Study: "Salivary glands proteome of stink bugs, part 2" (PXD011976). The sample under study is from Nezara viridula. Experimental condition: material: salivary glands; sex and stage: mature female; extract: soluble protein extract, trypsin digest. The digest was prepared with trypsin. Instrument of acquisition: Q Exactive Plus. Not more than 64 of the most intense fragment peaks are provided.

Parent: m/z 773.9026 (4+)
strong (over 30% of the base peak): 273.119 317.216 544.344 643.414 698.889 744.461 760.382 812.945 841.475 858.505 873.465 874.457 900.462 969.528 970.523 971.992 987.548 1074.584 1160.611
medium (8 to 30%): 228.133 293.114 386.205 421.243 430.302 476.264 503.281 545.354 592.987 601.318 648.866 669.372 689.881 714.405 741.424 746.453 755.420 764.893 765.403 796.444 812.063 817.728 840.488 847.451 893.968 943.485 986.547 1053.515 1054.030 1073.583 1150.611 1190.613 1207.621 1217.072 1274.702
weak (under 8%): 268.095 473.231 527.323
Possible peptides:
  KIEETLGEKPGITIDC(+57.02)TGYENTVNIGLK, 99%
Formula: C134H222N34O47S
Error: +2.1 ppm
Cleavages seen: 14 of 27
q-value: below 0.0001
Organism: Nezara viridula
Precursor neutral mass: 3091.581 Da
Order not shown by the fragments: K1-T5, G7-E8, K9-T13, I14-D15, C16-T17, G26-K28
Marked peaks: 317.22 [y(3)], 430.30 [y(4)], 544.34 [y(5)], 643.41 [y(6)], 744.46 [y(7)], 858.51 [y(8)], 987.55 [y(9)], 1150.61 [y(10)], 1207.62 [y(11)], 601.32 [b(5)], 714.41 [b(6)], 900.46 [b(8)], 698.89 [b(13)++], 812.95 [b(15)++], 943.49 [b(17)++], 971.99 [b(18)++], 1053.52 [b(19)++], 527.32 [y(5)-NH3], 840.49 [y(8)-H2O], 841.48 [y(8)-NH3], 421.24 [y(8)-NH3++], 969.53 [y(9)-H2O], 970.52 [y(9)-NH3], 1190.61 [y(11)-NH3], 689.88 [b(13)-H2O++], 1217.07 [b(22)-NH3++], 228.13 [internal NI], 293.11 [internal YE]